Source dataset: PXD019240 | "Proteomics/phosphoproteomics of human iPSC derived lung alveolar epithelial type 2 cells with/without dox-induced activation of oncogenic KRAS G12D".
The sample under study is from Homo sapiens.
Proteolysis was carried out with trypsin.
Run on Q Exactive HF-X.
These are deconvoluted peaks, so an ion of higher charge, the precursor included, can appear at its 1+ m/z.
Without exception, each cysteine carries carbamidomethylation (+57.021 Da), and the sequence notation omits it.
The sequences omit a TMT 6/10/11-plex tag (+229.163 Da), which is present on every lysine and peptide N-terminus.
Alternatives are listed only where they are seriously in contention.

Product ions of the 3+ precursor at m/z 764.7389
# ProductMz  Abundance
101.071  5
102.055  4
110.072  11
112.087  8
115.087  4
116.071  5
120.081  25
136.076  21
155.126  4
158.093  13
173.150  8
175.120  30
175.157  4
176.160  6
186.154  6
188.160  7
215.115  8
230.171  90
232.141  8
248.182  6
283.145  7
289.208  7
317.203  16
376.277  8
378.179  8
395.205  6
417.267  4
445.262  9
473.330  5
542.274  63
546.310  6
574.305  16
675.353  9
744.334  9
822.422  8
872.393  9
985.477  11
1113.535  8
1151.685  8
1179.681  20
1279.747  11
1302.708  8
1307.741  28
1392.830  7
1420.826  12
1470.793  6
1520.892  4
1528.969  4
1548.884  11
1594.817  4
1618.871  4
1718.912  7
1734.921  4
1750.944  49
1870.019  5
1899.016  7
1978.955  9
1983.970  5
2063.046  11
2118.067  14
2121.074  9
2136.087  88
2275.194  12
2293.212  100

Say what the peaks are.
101.07: Q immonium
102.06: E immonium
112.09: R-NH3 immonium
120.08: F immonium
136.08: Y immonium
158.09: y1-NH3
175.12: y1
215.12: y2-NH3
230.17: tag ion
232.14: y2
289.21: a1
317.20: b1
378.18: y3-NH3
395.21: y3
417.27: a2
445.26: b2
542.27: y4
546.31: a3
574.31: b3
675.35: b4
744.33: y6
822.42: b5
872.39: y7
985.48: y8
1113.54: y9
1151.69: a6
1179.68: b6
1279.75: a7
1307.74: b7
1392.83: a8
1420.83: b8
1470.79: y10
1520.89: a9
1548.88: b9
1718.91: y12
1750.94: b11

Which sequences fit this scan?
SQETFKQLQSDFYGR (confidence 99%)